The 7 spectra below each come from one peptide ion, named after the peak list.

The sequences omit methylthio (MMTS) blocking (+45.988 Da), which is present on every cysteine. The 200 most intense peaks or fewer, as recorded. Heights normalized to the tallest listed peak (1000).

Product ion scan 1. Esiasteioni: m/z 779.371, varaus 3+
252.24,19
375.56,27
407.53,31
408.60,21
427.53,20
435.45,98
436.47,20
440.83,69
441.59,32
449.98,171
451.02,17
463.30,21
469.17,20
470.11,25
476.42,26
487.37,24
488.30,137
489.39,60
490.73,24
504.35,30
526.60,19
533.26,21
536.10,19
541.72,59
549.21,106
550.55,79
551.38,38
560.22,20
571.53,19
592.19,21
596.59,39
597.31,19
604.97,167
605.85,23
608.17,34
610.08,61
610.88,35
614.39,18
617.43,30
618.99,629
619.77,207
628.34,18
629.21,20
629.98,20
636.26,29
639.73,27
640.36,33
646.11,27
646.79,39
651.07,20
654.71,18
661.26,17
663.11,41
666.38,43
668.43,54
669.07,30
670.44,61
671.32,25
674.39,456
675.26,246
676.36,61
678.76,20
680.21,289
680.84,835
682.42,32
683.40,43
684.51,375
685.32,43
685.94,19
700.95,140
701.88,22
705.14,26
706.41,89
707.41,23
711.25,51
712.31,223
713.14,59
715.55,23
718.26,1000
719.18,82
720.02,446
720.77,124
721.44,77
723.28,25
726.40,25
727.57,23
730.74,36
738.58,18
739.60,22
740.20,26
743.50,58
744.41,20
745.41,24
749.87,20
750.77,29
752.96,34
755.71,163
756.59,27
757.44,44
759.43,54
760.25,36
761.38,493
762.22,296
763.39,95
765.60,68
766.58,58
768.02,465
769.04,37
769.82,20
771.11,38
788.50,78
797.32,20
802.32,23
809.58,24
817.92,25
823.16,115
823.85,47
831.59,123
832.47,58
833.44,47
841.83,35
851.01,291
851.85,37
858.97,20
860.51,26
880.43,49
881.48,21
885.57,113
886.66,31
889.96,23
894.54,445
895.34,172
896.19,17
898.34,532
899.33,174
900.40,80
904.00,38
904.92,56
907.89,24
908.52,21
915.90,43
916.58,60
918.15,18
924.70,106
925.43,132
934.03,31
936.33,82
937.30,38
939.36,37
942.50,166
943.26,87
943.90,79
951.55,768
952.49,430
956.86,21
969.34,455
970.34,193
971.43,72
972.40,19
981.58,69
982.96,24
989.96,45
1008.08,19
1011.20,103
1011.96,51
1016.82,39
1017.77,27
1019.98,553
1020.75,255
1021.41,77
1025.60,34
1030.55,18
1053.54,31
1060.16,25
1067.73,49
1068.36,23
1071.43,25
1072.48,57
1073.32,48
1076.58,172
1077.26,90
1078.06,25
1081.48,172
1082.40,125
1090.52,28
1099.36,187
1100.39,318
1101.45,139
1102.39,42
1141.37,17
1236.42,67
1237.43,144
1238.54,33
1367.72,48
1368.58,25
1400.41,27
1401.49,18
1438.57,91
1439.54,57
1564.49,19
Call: ALLHNSHYYHMAHSGELAER
P(correct): 0.99
Mods: none
Formula: C102H150N32O30S
Matched intensity: 53%
Identified fragments:
- y18 3+, 718.26
- y16 2+, 951.55
- b10 2+ or y11 2+, 618.99
- y17 2+, 1019.98
- y8, 898.34
- y7, 761.38
- y6, 674.39
- y9, 969.34
- b12 2+, 720.02
- y15 2+, 894.54
- b11 2+, 684.51
- y10, 1100.39
- y7 iso1, 762.22
- y14 2+, 851.01
- y17 3+, 680.21
- y6 iso1, 675.26
- y9 iso1, 970.34
- b9, 1099.36
- y8 iso1, 899.33
- b19 2+ or b9-H2O, 1081.48
- y18 2+, 1076.58
- y16-H2O 2+, 942.50
- y19 3+, 755.71
- y11, 1237.43
- y12 2+, 700.95
- y10 iso1, 1101.45
- y4, 488.30
- b14 2+, 831.59
- b16 2+, 924.70
- b5, 549.21
- b12, 1438.57
- b8, 936.33
- b10, 1236.42
- y4 iso1, 489.39
- b12 iso1, 1439.54
- b8 iso1, 937.30
- y11 iso1, 1238.54
- b6, 636.26

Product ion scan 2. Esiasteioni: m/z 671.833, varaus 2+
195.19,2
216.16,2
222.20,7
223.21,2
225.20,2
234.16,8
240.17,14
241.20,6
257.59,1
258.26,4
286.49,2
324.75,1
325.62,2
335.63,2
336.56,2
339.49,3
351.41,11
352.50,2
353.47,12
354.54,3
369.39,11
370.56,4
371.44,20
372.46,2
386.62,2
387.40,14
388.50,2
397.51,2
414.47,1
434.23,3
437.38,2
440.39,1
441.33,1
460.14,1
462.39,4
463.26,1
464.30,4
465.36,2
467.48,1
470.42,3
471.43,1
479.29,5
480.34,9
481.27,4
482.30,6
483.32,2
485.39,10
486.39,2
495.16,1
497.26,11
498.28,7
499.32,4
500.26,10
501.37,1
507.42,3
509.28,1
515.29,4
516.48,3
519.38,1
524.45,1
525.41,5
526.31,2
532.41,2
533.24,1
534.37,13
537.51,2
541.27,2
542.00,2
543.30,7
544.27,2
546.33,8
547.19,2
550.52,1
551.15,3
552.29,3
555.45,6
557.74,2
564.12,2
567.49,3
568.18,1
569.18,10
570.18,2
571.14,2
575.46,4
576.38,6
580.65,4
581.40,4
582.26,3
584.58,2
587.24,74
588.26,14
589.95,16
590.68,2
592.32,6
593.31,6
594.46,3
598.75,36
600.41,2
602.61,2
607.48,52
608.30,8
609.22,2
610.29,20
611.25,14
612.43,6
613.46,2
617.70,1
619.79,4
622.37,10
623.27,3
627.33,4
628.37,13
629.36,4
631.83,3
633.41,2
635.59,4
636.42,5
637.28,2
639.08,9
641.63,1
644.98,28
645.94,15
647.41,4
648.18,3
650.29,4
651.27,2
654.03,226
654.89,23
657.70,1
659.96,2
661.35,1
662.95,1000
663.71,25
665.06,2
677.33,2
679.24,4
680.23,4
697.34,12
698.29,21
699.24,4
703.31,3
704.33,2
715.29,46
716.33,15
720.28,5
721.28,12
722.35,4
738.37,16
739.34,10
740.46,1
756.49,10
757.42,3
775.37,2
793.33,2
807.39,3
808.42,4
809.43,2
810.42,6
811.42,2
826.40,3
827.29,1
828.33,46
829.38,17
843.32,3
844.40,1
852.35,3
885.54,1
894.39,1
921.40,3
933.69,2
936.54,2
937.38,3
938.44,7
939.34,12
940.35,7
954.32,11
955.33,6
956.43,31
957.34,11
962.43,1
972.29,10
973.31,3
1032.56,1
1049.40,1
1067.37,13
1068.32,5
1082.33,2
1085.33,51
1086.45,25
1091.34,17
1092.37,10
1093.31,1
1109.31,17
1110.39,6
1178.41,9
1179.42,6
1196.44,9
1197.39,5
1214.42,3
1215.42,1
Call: EKEQLQSEHSK
P(correct): 0.99
Mods: none
Formula: C55H91N17O22
Matched intensity: 52%
Identified fragments:
- parent-H2O 2+, 662.95
- y5, 587.24
- y10 2+, 607.48
- y7, 828.33
- y6, 715.29
- y8, 956.43
- y6-NH3, 698.29
- b5-H2O, 610.29
- y7 iso1, 829.38
- y6 iso1, 716.33
- y5 iso1, 588.26
- y8 iso1, 957.34
- y6-NH3 iso1, 699.24

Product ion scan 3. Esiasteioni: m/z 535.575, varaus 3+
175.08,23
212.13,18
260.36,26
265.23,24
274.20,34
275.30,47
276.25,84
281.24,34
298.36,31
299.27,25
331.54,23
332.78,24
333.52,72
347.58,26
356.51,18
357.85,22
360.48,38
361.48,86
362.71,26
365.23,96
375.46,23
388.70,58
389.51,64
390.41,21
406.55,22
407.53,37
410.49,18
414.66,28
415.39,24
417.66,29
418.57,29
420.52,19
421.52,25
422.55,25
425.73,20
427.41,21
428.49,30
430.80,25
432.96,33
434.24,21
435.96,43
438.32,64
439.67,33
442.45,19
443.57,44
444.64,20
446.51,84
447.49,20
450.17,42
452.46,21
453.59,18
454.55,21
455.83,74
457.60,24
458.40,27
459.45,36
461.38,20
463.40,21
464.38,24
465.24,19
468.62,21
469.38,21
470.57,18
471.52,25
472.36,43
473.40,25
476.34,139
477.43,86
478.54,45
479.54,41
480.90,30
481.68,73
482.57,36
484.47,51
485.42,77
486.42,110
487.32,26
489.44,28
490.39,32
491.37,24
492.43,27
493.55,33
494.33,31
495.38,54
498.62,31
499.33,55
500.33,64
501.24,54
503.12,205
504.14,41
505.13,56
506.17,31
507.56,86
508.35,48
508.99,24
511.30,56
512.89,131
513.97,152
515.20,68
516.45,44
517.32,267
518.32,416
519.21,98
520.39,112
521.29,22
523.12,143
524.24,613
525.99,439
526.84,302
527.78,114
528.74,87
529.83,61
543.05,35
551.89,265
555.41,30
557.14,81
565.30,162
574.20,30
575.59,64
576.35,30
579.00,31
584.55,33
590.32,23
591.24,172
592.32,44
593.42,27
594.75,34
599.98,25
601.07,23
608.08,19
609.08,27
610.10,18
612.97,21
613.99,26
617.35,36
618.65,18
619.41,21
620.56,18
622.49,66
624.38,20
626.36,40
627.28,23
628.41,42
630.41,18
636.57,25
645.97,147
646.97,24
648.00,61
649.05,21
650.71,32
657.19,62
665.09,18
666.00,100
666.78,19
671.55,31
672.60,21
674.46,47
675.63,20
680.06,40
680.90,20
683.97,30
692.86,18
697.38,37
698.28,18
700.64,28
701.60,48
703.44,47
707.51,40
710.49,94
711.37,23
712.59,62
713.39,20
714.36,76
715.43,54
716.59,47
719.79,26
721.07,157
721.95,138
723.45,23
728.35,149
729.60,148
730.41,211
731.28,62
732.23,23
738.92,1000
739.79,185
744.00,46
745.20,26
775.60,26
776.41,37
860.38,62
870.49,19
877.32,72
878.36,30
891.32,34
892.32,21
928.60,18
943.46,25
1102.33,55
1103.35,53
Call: KGEGMPNYHDNSQK
P(correct): 0.99
Mods: none
Formula: C66H101N21O24S
Matched intensity: 23%
Identified fragments:
- y13 2+, 738.92
- y9 2+, 551.89
- b5 or y8 2+, 503.12
- y5, 591.24
- b10 2+, 565.30
- b13-H2O 2+, 721.07
- y6, 728.35
- y11 2+, 645.97
- y4, 476.34
- b12 2+, 666.00
- y12 2+, 710.49
- b9 2+, 507.56
- y7 2+, 446.51
- b7, 714.36
- y5 iso1, 592.32

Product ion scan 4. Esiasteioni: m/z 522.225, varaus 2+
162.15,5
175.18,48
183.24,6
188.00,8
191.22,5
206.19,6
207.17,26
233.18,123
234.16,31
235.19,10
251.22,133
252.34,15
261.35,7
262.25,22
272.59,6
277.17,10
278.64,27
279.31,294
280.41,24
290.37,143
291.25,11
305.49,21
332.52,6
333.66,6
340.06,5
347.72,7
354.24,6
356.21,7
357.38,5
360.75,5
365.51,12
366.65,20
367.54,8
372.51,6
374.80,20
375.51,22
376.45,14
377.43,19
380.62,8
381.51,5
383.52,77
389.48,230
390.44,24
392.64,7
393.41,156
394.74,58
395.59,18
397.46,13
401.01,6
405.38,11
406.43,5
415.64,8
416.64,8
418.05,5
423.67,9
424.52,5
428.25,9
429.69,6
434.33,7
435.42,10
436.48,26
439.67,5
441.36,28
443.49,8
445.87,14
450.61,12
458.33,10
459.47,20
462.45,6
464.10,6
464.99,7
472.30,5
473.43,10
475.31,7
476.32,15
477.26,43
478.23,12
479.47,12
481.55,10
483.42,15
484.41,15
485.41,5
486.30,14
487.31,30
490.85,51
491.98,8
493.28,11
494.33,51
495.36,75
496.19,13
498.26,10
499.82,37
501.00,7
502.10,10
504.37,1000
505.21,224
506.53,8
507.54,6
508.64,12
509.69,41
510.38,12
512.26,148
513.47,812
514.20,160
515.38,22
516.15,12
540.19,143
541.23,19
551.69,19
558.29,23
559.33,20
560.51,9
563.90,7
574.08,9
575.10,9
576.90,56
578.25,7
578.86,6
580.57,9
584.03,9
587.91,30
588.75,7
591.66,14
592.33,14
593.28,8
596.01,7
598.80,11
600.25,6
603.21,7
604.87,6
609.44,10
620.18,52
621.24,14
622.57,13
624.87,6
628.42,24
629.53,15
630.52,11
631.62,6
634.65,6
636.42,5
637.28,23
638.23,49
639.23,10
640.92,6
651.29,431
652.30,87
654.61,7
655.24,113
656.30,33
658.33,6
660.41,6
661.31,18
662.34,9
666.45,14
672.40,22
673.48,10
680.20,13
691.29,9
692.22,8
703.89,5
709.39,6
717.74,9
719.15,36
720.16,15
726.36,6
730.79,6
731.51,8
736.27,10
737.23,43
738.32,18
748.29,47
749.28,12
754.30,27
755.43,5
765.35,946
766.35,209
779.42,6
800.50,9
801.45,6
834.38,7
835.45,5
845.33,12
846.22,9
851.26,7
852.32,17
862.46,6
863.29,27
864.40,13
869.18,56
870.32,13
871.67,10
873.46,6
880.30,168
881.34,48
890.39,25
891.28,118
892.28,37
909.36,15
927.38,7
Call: YDNFDVDR
P(correct): 0.99
Mods: none
Formula: C45H62N12O17
Matched intensity: 70%
Identified fragments:
- y4, 504.37
- y6, 765.35
- parent-H2O 2+, 513.47
- y5, 651.29
- b2, 279.31
- y3, 389.48
- y4 iso1, 505.21
- y6 iso1, 766.35
- y7, 880.30
- parent-NH3 2+, 514.20
- b3, 393.41
- a4, 512.26
- y2, 290.37
- b4, 540.19
- a2, 251.22
- b5, 655.24
- y5 iso1, 652.30
- b5-NH3, 638.23
- y1, 175.18
- y7 iso1, 881.34
- y6-NH3, 748.29
- b6-NH3, 737.23
- b5 iso1, 656.30
- y4-NH3, 487.31
- b6, 754.30
- y7-NH3, 863.29
- y3 iso1, 390.44
- b5-H2O, 637.28
- b4 iso1, 541.23
- b6-NH3 iso1, 738.32
- y7-NH3 iso1, 864.40
- y6-NH3 iso1, 749.28
- b5-NH3 iso1, 639.23
- b6 iso1, 755.43

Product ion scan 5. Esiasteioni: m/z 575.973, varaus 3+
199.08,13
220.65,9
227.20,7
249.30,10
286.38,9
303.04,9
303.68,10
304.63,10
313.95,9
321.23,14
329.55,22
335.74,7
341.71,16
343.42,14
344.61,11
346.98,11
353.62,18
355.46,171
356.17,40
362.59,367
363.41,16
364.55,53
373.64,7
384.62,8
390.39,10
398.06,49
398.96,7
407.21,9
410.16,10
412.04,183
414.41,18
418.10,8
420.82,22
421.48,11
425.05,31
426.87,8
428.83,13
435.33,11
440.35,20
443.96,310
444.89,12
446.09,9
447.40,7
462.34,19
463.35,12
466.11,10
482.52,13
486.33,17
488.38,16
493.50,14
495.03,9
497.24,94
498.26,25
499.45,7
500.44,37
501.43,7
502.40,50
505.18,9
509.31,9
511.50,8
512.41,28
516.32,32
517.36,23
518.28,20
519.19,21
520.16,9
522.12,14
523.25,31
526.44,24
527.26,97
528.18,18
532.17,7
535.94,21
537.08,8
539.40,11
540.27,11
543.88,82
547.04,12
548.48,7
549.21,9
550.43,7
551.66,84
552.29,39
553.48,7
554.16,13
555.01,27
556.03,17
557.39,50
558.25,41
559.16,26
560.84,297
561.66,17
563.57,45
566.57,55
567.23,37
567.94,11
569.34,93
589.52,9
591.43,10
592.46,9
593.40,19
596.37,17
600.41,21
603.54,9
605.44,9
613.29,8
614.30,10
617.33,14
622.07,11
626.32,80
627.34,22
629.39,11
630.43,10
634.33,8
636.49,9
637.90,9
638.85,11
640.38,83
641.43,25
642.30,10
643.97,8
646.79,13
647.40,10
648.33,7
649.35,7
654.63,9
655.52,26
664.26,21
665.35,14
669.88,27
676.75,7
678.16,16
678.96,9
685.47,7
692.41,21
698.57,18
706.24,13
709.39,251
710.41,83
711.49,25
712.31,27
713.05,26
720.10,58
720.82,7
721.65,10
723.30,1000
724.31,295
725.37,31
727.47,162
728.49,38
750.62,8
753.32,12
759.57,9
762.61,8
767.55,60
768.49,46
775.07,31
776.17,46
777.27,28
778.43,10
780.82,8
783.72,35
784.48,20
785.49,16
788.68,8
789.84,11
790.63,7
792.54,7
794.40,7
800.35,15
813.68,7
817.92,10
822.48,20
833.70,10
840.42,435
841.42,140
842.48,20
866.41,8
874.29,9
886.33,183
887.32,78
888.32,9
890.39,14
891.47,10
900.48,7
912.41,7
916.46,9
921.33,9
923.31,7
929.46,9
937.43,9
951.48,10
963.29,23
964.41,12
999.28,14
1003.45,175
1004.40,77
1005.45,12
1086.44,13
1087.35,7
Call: RADAIISIYPEGHQR
P(correct): 0.99
Mods: none
Formula: C75H120N24O23
Matched intensity: 58%
Identified fragments:
- y6, 723.30
- b8, 840.42
- y6 2+ or y9 3+, 362.59
- y7 2+, 443.96
- y6 iso1, 724.31
- b7-H2O, 709.39
- y7, 886.33
- b8-H2O 2+ or b8-NH3 2+, 412.04
- b9, 1003.45
- b7, 727.47
- b8 iso1, 841.42
- b5, 527.26
- y4, 497.24
- b7-H2O iso1, 710.41
- b6, 640.38
- y9 2+, 543.88
- y5, 626.32
- y7 iso1, 887.32
- b9 iso1, 1004.40
- b9 2+, 502.40
- b7 iso1, 728.49
- b13 2+, 712.31
- y4 iso1, 498.26
- b6 iso1, 641.43
- y5 iso1, 627.34
- b8 2+, 420.82
- y10 2+, 600.41
- y12 2+, 692.41
- b8-H2O, 822.48
- b5 iso1, 528.18

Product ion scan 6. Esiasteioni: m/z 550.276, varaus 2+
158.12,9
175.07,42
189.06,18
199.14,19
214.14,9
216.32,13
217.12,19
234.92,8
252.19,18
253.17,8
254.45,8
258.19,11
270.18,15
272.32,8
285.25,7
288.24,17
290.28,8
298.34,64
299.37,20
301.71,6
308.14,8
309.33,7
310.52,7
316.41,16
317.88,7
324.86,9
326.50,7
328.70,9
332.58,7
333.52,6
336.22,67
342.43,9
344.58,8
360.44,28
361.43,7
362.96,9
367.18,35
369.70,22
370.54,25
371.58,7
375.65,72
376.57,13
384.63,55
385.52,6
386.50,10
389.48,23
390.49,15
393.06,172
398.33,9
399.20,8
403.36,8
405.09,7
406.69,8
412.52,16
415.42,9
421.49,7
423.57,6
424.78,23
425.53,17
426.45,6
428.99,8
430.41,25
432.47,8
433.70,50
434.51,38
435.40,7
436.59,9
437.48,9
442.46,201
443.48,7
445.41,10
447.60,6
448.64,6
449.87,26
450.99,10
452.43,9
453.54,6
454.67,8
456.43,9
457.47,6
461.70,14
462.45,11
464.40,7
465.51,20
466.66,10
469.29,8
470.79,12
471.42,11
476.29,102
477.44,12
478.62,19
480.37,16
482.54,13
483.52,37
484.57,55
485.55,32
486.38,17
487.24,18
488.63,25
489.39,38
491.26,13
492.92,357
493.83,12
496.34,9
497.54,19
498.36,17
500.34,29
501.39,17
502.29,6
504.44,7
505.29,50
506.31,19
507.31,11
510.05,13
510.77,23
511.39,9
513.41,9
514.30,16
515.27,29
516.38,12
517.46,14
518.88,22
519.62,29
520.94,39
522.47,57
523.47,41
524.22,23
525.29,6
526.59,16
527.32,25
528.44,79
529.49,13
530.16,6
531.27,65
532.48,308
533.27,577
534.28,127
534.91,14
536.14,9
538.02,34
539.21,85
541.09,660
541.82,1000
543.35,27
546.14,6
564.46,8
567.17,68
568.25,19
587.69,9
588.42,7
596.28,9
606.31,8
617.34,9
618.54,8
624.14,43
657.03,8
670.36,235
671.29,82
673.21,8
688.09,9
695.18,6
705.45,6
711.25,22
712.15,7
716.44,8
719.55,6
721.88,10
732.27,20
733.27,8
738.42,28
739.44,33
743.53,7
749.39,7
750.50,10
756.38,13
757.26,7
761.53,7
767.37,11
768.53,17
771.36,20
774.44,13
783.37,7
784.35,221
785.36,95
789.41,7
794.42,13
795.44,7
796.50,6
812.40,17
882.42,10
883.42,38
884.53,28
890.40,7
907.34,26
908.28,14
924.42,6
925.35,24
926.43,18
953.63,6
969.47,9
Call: DTVNHGSTIR
P(correct): 0.99
Mods: none
Formula: C44H74N16O17
Matched intensity: 44%
Identified fragments:
- parent-H2O 2+, 541.09
- y5, 533.27
- y9 2+, 492.92
- y6, 670.36
- y7, 784.35
- y8 2+, 442.46
- y7 2+, 393.06
- y5 iso1, 534.28
- y4, 476.29
- y7 iso1, 785.36
- a5, 539.21
- y6 iso1, 671.29
- b5, 567.17
- y1, 175.07
- y8, 883.42
- y5-H2O, 515.27
- y8 iso1, 884.53
- b9-H2O, 907.34
- b9, 925.35
- b7, 711.25
- b5 iso1, 568.25
- b9-H2O iso1, 908.28
- y5-H2O iso1, 516.38
- y4 iso1, 477.44
- b7 iso1, 712.15

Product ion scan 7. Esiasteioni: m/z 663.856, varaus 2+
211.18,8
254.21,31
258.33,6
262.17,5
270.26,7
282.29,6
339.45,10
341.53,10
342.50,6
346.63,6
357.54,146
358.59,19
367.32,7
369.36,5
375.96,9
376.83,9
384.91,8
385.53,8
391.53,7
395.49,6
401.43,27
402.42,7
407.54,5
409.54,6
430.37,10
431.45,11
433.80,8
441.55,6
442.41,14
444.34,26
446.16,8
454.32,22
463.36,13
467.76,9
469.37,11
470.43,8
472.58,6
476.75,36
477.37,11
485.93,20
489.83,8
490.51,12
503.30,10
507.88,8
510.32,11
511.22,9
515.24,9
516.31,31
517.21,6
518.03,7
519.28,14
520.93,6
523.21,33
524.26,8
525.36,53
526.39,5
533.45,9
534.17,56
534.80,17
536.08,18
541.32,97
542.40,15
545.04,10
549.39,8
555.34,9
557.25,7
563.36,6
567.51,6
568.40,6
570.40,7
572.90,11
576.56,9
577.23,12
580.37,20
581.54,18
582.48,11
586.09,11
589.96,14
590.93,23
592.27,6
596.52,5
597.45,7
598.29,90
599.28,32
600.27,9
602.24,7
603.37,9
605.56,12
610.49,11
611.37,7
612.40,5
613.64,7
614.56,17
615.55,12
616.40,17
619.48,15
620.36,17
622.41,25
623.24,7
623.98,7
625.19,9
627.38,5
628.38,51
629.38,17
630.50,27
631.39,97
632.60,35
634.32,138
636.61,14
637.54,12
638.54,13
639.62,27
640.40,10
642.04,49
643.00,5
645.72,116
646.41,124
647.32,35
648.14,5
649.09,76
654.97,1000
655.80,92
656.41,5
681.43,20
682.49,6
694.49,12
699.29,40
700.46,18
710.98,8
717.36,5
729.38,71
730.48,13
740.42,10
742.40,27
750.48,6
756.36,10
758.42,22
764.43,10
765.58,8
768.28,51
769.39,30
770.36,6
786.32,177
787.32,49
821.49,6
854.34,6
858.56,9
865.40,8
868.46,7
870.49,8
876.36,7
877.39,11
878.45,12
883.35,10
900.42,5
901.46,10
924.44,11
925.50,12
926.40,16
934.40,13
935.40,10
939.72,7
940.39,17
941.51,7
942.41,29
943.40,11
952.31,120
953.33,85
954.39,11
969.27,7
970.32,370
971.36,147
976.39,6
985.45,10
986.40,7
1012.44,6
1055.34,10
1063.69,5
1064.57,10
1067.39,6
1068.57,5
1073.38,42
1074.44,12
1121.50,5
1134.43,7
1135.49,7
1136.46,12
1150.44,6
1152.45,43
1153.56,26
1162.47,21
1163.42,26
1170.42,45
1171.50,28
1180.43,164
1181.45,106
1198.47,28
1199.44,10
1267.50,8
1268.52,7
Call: RPSQETSPSPIK
P(correct): 0.99
Mods: none
Formula: C56H95N17O20
Matched intensity: 53%
Identified fragments:
- parent-H2O 2+, 654.97
- b9, 970.32
- b7, 786.32
- b11, 1180.43
- b9 iso1, 971.36
- b9-H2O, 952.31
- b11 iso1, 1181.45
- y5, 541.32
- b5, 598.29
- b9-H2O iso1, 953.33
- y7, 729.38
- b7-H2O, 768.28
- y6, 628.38
- b7 iso1, 787.32
- y11, 1170.42
- y10, 1073.38
- b6, 699.29
- y5-H2O, 523.21
- b5 iso1, 599.28
- b2, 254.21
- a9, 942.41
- y11 iso1, 1171.50
- b11-NH3, 1163.42
- y4, 444.34
- a7, 758.42
- b11-H2O, 1162.47
- b6 iso1, 700.46
- y6 iso1, 629.38
- y5 iso1, 542.40
- y7 iso1, 730.48
- y10 iso1, 1074.44
- y5-H2O iso1, 524.26

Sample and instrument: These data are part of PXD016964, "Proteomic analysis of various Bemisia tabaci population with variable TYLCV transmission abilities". Species: Bemisia tabaci. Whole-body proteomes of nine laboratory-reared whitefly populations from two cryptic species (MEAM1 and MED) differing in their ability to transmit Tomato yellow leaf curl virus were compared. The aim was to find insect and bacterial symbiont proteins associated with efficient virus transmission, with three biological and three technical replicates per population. The sample: material: whole adult insects; medium: cotton seedlings. Digestion: trypsin. Acquisition instrument: LTQ Orbitrap Velos. Low-resolution MS/MS; allow 0.5 m/z on fragment masses.